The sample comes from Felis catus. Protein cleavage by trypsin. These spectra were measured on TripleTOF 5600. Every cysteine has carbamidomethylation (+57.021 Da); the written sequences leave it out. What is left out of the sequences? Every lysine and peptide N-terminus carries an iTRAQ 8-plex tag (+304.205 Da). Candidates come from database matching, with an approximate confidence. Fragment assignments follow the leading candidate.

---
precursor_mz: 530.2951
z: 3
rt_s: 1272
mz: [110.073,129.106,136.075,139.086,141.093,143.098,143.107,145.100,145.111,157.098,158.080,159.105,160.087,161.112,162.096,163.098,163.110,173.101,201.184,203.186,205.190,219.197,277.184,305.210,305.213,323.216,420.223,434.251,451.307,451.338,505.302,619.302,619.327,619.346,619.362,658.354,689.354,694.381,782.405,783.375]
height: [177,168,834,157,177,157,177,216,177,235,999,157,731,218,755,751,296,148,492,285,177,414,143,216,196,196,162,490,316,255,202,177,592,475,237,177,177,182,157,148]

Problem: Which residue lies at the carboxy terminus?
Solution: Lysine (K)

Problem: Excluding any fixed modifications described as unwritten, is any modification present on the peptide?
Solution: The answer is no.

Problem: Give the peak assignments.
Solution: 434.251 [b1], 505.302 [b2], 619.327 [b3], 782.405 [b4], 619.362 [y3-H2O], 136.075 [immonium Y], 305.213 [whole tag]

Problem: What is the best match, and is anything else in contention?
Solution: EANYIGADK - 90%

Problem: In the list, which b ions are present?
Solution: b1, b2, b3 and b4.

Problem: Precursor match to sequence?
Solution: Taking 530.2979 as the calculated m/z, the error equals -5.2 ppm.

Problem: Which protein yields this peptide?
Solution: Serum amyloid A protein (SAA1, P19707), residues 43 to 51 (not unique: other genes encoding it, 2).

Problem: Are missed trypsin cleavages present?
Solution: No missed sites.